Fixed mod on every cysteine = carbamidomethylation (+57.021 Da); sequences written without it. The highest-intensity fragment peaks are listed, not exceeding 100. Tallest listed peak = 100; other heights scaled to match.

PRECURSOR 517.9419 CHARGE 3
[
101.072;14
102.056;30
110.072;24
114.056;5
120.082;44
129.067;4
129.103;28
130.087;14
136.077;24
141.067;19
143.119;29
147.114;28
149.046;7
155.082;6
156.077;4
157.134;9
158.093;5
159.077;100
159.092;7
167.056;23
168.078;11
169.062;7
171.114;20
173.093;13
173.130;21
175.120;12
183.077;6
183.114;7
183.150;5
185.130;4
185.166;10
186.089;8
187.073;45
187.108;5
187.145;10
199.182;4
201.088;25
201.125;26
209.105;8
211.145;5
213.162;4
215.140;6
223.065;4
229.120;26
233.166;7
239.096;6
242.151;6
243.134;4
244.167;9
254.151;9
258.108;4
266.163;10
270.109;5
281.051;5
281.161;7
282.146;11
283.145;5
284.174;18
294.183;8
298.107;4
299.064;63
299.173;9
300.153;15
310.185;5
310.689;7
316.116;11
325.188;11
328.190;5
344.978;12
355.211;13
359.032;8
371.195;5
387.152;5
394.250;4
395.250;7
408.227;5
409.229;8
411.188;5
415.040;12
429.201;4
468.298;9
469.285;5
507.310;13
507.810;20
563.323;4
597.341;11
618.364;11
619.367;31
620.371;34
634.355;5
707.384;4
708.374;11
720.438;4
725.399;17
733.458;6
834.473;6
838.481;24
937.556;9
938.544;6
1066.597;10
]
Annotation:
147.114 → y1 +K
284.174 → y2 +H
355.211 → y3 +A
468.298 → y4 +I
597.341 → y5 +E
299.173 → y5^2
725.399 → y6 +Q
838.481 → y7 +L
937.556 → y8 +V
469.285 → y8^2
1066.597 → y9 +E
187.073 → b2 +DA
316.116 → b3 +E
387.152 → b4 +A
129.103 → y1-H2O
130.087 → y1-NH3
266.163 → y2-H2O
707.384 → y6-H2O
708.374 → y6-NH3
169.062 → b2-H2O
298.107 → b3-H2O
159.077 → a2
328.190 → internal-VEV
371.195 → internal-LQE
429.201 → internal-EAVE
101.072 → imm Q
102.056 → imm E
110.072 → imm H
Best hit: DAEAVEVLQEIAHK
Reliability: 99%
Modifications: none
Error: +6.3 ppm
Backbone bonds with an ion: 12 of 13
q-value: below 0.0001
Species: Candida albicans
Neutral mass: 1550.804 Da

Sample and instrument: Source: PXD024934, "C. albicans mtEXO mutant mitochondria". Biological source: Candida albicans. Recorded for this sample: material: isolated mitochondria; extract: FASP trypsin digest. Digestion protease: trypsin. Setup: LTQ Orbitrap Elite, HCD.